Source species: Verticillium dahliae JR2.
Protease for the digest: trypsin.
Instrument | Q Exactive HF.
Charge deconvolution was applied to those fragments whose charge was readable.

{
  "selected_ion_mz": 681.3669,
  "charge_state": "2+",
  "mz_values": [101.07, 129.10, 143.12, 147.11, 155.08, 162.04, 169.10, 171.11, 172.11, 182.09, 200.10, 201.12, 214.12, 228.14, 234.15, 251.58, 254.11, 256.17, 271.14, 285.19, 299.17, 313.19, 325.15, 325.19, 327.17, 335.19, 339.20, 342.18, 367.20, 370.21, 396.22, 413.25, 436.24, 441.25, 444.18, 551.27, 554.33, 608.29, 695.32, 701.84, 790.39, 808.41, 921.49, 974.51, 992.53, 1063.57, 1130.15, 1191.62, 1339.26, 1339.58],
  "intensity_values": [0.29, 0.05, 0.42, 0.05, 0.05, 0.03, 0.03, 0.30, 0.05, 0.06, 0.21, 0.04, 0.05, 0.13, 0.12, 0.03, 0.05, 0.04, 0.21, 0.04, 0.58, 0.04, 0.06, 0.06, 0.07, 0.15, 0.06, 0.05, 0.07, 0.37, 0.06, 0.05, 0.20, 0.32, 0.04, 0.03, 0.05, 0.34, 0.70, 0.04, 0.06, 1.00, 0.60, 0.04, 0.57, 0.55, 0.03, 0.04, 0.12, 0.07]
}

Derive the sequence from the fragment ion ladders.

Precursor neutral mass is 1360.719 Da (m/z 681.3669, charge state 2+).

The y ions, taken from the C-terminus, build up from water plus a proton (19.018):
y1 147.11: +128.09 = K
y2 234.15: +87.04 = S
y3 335.19: +101.04 = T
y4 436.24: +101.05 = T
y5 551.27: +115.03 = D
y6 608.29: +57.02 = G
y7 695.32: +87.03 = S
y8 808.41: +113.09 = L/I
y9 921.49: +113.08 = L/I
y10 992.53: +71.04 = A
y11 1063.57: +71.04 = A
y12 1191.62: +128.05 = Q
Difference between MH+ and the last y ion: 170.11 = a gap (could be A + V, or G + L/I, in either order)

The b ions, taken from the N-terminus, build up from a proton (1.007):
b2 171.11: +170.10 = a gap (could be A + V, or G + L/I, in either order)
b3 299.17: +128.06 = Q
b4 370.21: +71.04 = A
b5 441.25: +71.04 = A
b6 554.33: +113.08 = L/I

That gives [gap 170.10]QAALLSGDTTSK; these steps do not settle the rest. Read L as L or I.

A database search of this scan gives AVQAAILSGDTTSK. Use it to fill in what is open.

Gap 170.10 -> AV (170.106)
Peptide mass: 1360.720 Da (calculated).

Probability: 0.99
Assigned peaks:
101.07 → Imm-Q
129.10 → y1-H2O
143.12 → a2
147.11 → y1
171.11 → b2
172.11 → int(QA-CO)
200.10 → int(QA)
201.12 → int(LS)
228.14 → int(VQ)
234.15 → y2
256.17 → int(AAI)
271.14 → int(QAA)
299.17 → b3
335.19 → y3
370.21 → b4
413.25 → a5
436.24 → y4
441.25 → b5
551.27 → y5
554.33 → b6
608.29 → y6
695.32 → y7
790.39 → y8-H2O
808.41 → y8
921.49 → y9
974.51 → y10-H2O
992.53 → y10
1063.57 → y11
1191.62 → y12